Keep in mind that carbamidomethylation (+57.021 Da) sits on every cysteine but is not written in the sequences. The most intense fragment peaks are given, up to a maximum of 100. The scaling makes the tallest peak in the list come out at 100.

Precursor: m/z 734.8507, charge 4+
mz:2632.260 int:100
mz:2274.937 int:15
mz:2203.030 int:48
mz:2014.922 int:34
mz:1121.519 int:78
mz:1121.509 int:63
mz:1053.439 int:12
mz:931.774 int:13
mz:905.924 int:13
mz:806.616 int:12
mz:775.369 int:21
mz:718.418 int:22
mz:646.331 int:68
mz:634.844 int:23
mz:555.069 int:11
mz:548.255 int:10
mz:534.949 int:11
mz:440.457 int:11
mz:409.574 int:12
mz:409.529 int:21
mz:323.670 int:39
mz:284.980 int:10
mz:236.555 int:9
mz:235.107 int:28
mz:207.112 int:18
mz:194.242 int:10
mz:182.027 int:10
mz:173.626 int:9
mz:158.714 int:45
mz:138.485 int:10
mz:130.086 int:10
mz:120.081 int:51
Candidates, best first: {"RVTYVVLDEADRMFDM[+15.9949]GFEPQVM[+15.9949]R": "uncertain, 55%", "RVTYVVLDEADRM[+15.9949]FDMGFEPQVM[+15.9949]R": "outside chance, 5%"}
Positional isomers that this scan does not fully resolve.
Assigned peaks under the best match: b2-NH3++ at 120.081, y5++ at 323.670, y5 at 646.331, b6 at 718.418, y6 at 775.369, b15++ at 905.924, y17++ at 1053.439, b17 at 2014.922

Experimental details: Species of origin: Homo sapiens. Protein cleavage by trypsin. The spectra were recorded on Q Exactive Plus. Charge deconvolution was applied to those fragments whose charge was readable.